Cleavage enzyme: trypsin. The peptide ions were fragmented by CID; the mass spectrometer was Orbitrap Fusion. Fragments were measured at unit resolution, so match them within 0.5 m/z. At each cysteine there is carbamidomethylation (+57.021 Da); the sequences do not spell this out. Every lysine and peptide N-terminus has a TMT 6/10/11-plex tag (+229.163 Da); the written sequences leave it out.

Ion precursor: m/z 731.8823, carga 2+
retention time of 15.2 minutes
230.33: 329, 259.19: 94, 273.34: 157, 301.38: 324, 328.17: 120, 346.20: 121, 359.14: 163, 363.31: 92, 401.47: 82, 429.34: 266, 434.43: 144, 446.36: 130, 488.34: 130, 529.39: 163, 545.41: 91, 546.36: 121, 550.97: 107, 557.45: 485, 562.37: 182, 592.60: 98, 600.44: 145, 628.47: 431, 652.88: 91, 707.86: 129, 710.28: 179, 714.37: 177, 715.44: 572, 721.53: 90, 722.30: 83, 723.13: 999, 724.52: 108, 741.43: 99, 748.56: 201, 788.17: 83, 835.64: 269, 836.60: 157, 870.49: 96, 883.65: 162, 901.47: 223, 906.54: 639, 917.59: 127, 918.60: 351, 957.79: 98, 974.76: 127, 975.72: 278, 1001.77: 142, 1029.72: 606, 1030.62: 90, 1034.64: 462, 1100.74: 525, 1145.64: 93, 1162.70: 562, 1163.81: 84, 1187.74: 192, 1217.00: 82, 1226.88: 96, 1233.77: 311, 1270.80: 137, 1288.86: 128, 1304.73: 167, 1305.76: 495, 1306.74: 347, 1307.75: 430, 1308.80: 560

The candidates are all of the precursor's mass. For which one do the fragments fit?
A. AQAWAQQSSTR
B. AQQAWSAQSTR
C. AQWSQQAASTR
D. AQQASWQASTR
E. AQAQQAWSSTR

D
Matched b and y ions per candidate: 8 for A, 14 for B, 10 for C, 18 for D and 10 for E.

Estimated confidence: confident, 99%
Peak labels:
prec-H2O++	723.13
y(8)	906.54
b(7)	1029.72
b(5)	715.44
y(10)	1162.70
b(8)	1100.74
b(3)	557.45
y(9)	1034.64
b(4)	628.47
b(1)	301.38
y(7)	835.64
b(2)	429.34
b(6)	901.47
y(6)	748.56
b(9)	1187.74
y(5)	562.37
a(3)	529.39
b(6)-H2O	883.65
a(1)	273.34
y(7) isotope	836.60
a(4)	600.44
y(4)	434.43
b(10)-H2O	1270.80
b(10)	1288.86
y(10)-NH3	1145.64
y(3)	363.31
y(5)-NH3	545.41
b(7) isotope	1030.62
y(10) isotope	1163.81
a(2)	401.47